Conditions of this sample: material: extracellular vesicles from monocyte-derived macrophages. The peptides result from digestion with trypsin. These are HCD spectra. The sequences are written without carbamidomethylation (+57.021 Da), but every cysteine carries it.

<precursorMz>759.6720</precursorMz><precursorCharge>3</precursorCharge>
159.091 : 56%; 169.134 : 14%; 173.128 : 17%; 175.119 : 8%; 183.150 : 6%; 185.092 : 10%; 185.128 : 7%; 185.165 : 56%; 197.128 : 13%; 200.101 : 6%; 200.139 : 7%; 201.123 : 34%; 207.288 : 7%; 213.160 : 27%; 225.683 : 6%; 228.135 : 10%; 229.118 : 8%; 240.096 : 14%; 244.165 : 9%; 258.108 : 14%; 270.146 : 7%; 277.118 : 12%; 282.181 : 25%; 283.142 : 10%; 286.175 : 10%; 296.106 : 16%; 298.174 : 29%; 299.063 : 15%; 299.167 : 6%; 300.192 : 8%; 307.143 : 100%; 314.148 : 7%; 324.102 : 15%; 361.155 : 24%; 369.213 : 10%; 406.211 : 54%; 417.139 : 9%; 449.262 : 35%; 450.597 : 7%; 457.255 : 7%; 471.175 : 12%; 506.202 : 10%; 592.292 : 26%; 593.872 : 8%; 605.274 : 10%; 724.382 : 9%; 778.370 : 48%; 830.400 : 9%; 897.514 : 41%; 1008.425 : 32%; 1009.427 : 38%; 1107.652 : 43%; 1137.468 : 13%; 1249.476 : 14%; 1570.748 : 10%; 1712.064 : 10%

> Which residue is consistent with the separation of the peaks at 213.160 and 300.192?
The spacing comes out at 87.032. That corresponds to serine (S), residue mass 87.032.

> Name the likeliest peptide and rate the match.
VISICYFEQEN(+0.98)DWWVCK
P(correct): 99%

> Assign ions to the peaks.
307.143 -> y2 +CK, 406.211 -> y3 +V, 592.292 -> y4 +W, 778.370 -> y5 +W, 1008.425 -> y7 +N(+0.98)D, 1137.468 -> y8 +E, 213.160 -> b2 +VI, 300.192 -> b3 +S, 282.181 -> b3-H2O, 185.165 -> a2, 173.128 -> IS-CO internal, 201.123 -> IS internal, 240.096 -> EQ-H2O internal, 258.108 -> EQ internal, 277.118 -> FE internal, 296.106 -> CY-CO internal, 324.102 -> CY internal, 361.155 -> SIC internal, 417.139 -> N(+0.98)DW internal, 159.091 -> immonium W, 1009.427 -> y7 iso1

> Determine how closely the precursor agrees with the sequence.
The m/z should be 759.6712 in theory, so the error is +1.0 ppm.